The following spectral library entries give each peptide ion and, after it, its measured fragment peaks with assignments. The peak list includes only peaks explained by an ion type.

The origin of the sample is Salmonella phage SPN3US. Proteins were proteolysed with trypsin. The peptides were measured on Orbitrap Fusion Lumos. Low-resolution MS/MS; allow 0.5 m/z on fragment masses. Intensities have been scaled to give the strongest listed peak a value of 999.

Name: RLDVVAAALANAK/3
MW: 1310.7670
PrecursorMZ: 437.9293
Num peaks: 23
129.1 273 a1 or y1-H2O
147.1 265 y1
218.2 322 y2
270.2 160 b2
294.3 85 y6 2+
315.2 110 y3-NH3
332.2 256 y3
367.2 100 b3-H2O
385.2 571 b3
403.2 569 y4
484.3 999 b4
485.2 130 b4 iso1
516.3 598 y5
517.2 93 y5 iso1
583.4 716 b5 or b12 2+
587.3 476 y6
654.4 572 b6
655.4 107 b6 iso1
658.3 275 y7
725.4 284 b7
726.5 79 b7 iso1
729.4 250 y8
796.6 126 b8
Match confidence: 0.99